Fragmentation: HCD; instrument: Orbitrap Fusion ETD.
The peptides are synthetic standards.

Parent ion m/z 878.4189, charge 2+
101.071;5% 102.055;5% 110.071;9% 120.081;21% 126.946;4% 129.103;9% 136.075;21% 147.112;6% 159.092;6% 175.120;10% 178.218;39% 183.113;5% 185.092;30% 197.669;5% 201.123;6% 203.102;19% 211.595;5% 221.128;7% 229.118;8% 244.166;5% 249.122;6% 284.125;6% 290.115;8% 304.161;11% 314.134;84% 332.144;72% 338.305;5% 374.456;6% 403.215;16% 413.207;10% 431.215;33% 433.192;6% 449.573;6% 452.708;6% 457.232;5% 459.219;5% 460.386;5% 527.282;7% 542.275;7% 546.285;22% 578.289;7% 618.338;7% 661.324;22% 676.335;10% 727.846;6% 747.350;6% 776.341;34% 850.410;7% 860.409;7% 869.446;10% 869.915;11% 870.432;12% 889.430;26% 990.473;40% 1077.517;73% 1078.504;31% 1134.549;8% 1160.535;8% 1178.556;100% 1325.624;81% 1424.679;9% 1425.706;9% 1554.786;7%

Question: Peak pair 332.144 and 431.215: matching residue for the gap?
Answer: It works out to 99.071, which fits valine (V) (residue mass 99.068).

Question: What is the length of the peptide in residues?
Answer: The peptide has 15 residues.

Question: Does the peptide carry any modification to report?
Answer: Nope.

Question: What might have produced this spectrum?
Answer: TTEVFTSTLDDLEER, probability 99%

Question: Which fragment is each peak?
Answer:
ion	m/z
immonium E	102.06
immonium F	120.08
y1	175.12
b2-H2O	185.09
EV-CO internal	201.12
b2	203.10
FT-CO internal	221.13
EV internal	229.12
FT internal	249.12
y2	304.16
b3-H2O	314.13
b3	332.14
a4	403.22
b4-H2O	413.21
b4	431.22
LDDL internal	457.23
y4	546.29
b5	578.29
y5	661.32
y6	776.34
precursor-NH3++	869.92
y7	889.43
y8	990.47
y9	1077.52
y9 13C	1078.50
y10-H2O	1160.54
y10	1178.56
y11	1325.62
y12	1424.68
y12 13C	1425.71

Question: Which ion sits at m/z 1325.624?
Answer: What appears at m/z 1325.624 is y11, namely the last 11 residues (FTSTLDDLEER), charge 1+.

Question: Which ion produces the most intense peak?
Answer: At m/z 1178.556: y10, corresponding to the last 10 residues (TSTLDDLEER), charge 1+.